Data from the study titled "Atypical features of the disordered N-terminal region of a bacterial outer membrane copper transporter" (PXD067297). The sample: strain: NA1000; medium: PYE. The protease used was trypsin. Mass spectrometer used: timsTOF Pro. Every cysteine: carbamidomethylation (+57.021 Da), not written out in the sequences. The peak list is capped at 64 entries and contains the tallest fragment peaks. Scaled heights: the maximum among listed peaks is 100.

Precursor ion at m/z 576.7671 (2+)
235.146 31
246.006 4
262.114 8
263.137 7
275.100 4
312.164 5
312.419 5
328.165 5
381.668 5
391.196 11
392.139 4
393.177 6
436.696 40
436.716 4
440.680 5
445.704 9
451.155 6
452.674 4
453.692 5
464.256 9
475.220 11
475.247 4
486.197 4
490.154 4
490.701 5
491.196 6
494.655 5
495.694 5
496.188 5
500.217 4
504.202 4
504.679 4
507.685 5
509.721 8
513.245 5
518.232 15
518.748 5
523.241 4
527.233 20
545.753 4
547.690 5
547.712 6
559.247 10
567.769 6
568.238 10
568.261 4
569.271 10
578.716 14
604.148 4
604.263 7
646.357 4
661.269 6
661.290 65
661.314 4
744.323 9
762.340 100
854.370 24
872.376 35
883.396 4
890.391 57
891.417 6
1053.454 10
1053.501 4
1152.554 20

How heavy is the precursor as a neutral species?
1151.520 Da, calculated as (m/z − 1.00728) × 2.

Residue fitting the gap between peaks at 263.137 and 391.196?
Gap 128.059: glutamine (Q), residue mass 128.059.

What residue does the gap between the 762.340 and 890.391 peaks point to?
The residue mass of glutamine (Q) is 128.059, which matches the gap of 128.051.

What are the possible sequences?
  VYQTGENGER, secure

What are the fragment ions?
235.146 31 a2
246.006 4 ?
262.114 8 ?
263.137 7 b2
275.100 4 ?
312.164 5 ?
312.419 5 ?
328.165 5 ?
381.668 5 y7^2+
391.196 11 b3
392.139 4 ?
393.177 6 int YQT
436.696 40 y8-18^2+
436.716 4 ?
440.680 5 ?
445.704 9 y8^2+
451.155 6 ?
452.674 4 ?
453.692 5 ?
464.256 9 ?
475.220 11 y4
475.247 4 ?
486.197 4 ?
490.154 4 ?
490.701 5 ?
491.196 6 ?
494.655 5 ?
495.694 5 ?
496.188 5 ?
500.217 4 ?
504.202 4 ?
504.679 4 ?
507.685 5 ?
509.721 8 ?
513.245 5 ?
518.232 15 y9-18^2+
518.748 5 ?
523.241 4 ?
527.233 20 y9^2+
545.753 4 ?
547.690 5 ?
547.712 6 ?
559.247 10 ?
567.769 6 prec-18^2+
568.238 10 ?
568.261 4 prec-17^2+
569.271 10 ?
578.716 14 ?
604.148 4 ?
604.263 7 y5
646.357 4 ?
661.269 6 b6-17
661.290 65 y6
661.314 4 ?
744.323 9 y7-18
762.340 100 y7
854.370 24 ?
872.376 35 y8-18
883.396 4 ?
890.391 57 y8
891.417 6 ?
1053.454 10 y9
1053.501 4 ?
1152.554 20 ?

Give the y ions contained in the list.
y4, y5, y6, y7, y8 and y9.

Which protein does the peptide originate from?
Large ribosomal subunit assembly factor BipA (bipA, A0A0H3C6J8), residues 394 to 403.

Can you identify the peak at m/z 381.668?
For m/z 381.668, the assignment is y7^2+: the last 7 residues (TGENGER), charge 2+.